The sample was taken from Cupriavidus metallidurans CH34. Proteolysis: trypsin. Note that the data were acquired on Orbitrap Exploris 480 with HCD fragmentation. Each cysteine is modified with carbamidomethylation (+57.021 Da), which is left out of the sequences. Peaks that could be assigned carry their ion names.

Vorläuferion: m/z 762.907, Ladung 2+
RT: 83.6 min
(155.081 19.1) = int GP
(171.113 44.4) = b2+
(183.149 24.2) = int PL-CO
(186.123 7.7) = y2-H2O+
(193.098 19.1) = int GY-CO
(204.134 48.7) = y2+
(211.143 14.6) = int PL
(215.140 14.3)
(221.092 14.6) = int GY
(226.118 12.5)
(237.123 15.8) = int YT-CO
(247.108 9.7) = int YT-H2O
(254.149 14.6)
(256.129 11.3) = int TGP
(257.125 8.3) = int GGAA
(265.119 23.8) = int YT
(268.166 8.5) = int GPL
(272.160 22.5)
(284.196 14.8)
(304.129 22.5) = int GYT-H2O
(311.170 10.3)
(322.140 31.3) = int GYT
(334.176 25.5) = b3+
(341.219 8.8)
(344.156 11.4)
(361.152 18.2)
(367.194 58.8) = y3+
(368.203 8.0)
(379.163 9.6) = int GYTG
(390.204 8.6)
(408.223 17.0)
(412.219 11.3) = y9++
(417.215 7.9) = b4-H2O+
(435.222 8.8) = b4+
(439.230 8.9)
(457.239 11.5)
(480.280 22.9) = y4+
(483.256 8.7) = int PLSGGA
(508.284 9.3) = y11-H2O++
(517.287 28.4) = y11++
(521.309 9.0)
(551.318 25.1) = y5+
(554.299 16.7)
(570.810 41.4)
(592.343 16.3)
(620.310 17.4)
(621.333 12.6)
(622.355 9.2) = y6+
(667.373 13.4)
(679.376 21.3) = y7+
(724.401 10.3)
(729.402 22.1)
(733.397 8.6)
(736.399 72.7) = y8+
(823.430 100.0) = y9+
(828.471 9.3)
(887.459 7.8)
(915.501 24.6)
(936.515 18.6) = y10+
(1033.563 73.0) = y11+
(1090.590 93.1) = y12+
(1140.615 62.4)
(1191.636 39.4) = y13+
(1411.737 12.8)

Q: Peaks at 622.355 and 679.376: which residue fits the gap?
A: A gap of 57.021 fits glycine (G), residue mass 57.021.

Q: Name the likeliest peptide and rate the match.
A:
1. IGYTGPLSGGAALYGK, very high, 99%